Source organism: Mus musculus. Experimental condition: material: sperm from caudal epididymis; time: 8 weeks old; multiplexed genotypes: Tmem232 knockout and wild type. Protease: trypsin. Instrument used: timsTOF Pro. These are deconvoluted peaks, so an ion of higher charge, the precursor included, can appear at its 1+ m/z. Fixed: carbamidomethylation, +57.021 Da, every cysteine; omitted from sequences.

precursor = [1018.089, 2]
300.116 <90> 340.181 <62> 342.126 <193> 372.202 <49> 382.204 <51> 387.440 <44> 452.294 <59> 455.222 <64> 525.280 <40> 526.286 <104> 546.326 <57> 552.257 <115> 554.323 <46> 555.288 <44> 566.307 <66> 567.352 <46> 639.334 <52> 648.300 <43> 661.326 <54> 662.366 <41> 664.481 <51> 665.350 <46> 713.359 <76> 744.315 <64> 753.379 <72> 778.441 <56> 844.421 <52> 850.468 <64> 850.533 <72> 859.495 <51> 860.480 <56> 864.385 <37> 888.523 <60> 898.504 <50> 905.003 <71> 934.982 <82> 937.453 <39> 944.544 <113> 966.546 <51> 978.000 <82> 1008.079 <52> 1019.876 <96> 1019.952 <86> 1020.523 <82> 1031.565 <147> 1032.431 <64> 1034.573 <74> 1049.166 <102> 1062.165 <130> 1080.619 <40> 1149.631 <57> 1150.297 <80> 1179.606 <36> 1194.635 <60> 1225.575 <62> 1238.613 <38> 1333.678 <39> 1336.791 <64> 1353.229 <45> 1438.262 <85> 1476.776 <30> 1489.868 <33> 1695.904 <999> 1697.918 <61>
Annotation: {"546.326": "y5", "944.544": "y9", "1031.565": "y10 +S", "1695.904": "y16", "905.003": "y17 2+ +L", "778.441": "b7", "1489.868": "b14", "1336.791": "y13-H2O", "665.350": "int PEDPLI"}
Peptide: LLLPEDPLISGLLN[Deamidated]SQALK
Assignment confidence: low, 55%
Other contenders: something else (low, 45%)